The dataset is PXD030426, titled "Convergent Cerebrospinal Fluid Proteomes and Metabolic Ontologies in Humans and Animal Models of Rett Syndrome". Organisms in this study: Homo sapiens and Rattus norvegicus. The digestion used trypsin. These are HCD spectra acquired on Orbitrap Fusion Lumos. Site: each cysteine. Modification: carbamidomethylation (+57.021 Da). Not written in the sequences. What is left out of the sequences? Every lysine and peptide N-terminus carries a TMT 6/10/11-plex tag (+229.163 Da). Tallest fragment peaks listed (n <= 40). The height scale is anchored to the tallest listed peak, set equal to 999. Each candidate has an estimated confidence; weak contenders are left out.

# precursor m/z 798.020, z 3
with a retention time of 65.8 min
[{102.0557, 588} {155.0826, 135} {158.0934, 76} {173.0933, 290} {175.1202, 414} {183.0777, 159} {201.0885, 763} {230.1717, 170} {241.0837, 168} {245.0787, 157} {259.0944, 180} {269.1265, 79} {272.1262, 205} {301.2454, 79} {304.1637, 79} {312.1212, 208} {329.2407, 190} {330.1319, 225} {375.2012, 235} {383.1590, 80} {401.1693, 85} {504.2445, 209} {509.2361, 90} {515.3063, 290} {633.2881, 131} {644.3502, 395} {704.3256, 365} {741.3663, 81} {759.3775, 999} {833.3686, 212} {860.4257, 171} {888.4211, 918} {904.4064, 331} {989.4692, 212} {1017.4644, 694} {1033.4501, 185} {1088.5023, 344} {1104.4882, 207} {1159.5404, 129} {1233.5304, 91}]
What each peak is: 759.3775 (b5); 888.4211 (b6); 201.0885 (EA internal); 1017.4644 (b7); 102.0557 (E immonium); 175.1202 (y1); 644.3502 (b4); 704.3256 (y6); 1088.5023 (b8); 904.4064 (y8); 515.3063 (b3); 173.0933 (EA-CO internal); 375.2012 (y3); 330.1319 (EEA internal); 833.3686 (y7); 989.4692 (a7); 504.2445 (y4); 312.1212 (EEA-H2O internal); 1104.4882 (y10); 272.1262 (EAA internal); 329.2407 (b1); 1033.4501 (y9); 259.0944 (EE internal); 860.4257 (a6); 230.1717 (tag ion); 241.0837 (EE-H2O internal); 183.0777 (EA-H2O internal); 245.0787 (ED internal); 633.2881 (y5); 1159.5404 (b9); 1233.5304 (y11); 401.1693 (EEAA internal); 741.3663 (b5-H2O); 304.1637 (y2); 301.2454 (a1); 158.0934 (y1-NH3)
Interpretation: VGEEDEEAAEAEAEAEEAER - near certain, 99%
Chemical formula: C93[13C]4H151N24[15N]O45
Calculated monoisotopic mass: 2391.0400 Da
Matched intensity: 96%
Bonds covered: 18 of 19
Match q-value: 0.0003
Neutral mass: 2391.038 Da
Residues whose order the peaks leave open: G2-E3